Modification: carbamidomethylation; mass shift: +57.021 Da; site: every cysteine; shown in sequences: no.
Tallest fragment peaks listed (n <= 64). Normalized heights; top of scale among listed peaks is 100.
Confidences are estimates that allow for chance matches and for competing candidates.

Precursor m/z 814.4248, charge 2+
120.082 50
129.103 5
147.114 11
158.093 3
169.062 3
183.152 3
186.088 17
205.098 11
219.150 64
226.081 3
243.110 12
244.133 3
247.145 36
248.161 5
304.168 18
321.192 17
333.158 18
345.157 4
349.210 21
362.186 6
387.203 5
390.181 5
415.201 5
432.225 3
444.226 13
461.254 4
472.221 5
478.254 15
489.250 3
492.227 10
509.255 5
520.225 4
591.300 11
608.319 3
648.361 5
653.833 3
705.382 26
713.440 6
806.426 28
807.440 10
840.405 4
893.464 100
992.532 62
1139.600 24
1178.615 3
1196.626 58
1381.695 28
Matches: {"VFGQGFVSTGGLETTK": "confident, 99%"}
Mods: none | Share of listed intensity explained: 86% | Bond coverage: 13 of 15 | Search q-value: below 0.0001 | Precursor neutral mass: 1626.835 Da | Stretches of unproven order: V1-F2, G11-L12
Explained peaks: 893.464 -> y9, 219.150 -> a2, 992.532 -> y10, 1196.626 -> y12, 120.082 -> imm(F), 247.145 -> b2, 1381.695 -> y14, 806.426 -> y8, 705.382 -> y7, 1139.600 -> y11, 349.210 -> y3, 304.168 -> b3, 333.158 -> int FGQ, 186.088 -> int GQ, 478.254 -> y4, 243.110 -> int GQG, 205.098 -> int FG, 147.114 -> y1, 248.161 -> y2, 390.181 -> int FGQG, 472.221 -> b5-NH3, 415.201 -> b4-NH3, 648.361 -> y6, 129.103 -> y1-H2O, 461.254 -> a5, 489.250 -> b5, 1178.615 -> y12-H2O, 653.833 -> y13-H2O++, 158.093 -> int GQ-CO, 432.225 -> b4

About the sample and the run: Sample origin: Arabidopsis thaliana. Sample conditions: strain: Col-0; genotype: wild type; material: seedlings (cotyledons); treatment: lincomycin; time: 6 days after sowing; extract: soluble protein fraction. Proteins were digested with trypsin. MS instrument: Q Exactive.